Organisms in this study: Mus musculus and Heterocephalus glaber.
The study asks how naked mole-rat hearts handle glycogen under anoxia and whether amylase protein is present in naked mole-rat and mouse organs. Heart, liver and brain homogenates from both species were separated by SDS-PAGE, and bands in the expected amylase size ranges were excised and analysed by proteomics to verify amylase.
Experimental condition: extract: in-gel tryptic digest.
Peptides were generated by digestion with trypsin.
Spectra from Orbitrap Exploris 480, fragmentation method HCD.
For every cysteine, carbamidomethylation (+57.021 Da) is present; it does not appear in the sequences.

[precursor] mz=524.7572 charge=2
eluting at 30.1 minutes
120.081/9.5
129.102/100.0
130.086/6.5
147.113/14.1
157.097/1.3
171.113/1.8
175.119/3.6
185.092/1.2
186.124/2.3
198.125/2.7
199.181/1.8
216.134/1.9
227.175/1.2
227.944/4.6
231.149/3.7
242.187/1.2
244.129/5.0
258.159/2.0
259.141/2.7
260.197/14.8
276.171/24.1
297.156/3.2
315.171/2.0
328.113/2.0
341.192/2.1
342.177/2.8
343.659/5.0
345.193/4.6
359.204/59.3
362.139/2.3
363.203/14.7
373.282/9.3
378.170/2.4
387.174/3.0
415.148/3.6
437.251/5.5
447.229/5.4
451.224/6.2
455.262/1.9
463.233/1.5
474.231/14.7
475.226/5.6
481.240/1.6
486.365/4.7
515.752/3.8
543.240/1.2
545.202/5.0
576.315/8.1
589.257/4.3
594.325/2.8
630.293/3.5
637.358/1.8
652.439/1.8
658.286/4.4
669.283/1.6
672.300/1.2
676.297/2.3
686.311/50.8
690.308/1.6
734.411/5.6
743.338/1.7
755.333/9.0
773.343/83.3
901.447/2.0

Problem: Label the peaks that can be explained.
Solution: y1 at 175.119, y3 at 359.204, y4 at 474.231, y5 at 589.257, y6 at 686.311, y6^2 at 343.659, y7 at 773.343, y7^2 at 387.174, y8^2 at 451.224, b2 at 276.171, b3 at 363.203, b6 at 690.308, y3-H2O at 341.192, y3-NH3 at 342.177, y6-NH3 at 669.283, y7-H2O at 755.333, y7-H2O^2 at 378.170, b2-H2O at 258.159, b2-NH3 at 259.141, b3-H2O at 345.193, b6-H2O at 672.300, p-H2O^2 at 515.752, internal SP-CO at 157.097, internal SP at 185.092, internal KS-H2O at 198.125, internal KS at 216.134, internal PDD at 328.113, internal SPDD at 415.148, immonium F at 120.081

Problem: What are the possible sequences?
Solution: FKSPDDPSR (confidence 0.99)

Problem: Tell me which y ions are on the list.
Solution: y1, y3, y4, y5, y6, y7 and y8.

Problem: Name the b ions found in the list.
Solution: b2, b3 and b6.

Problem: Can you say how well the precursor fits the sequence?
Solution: m/z (calc) = 524.7565; error = +1.3 ppm.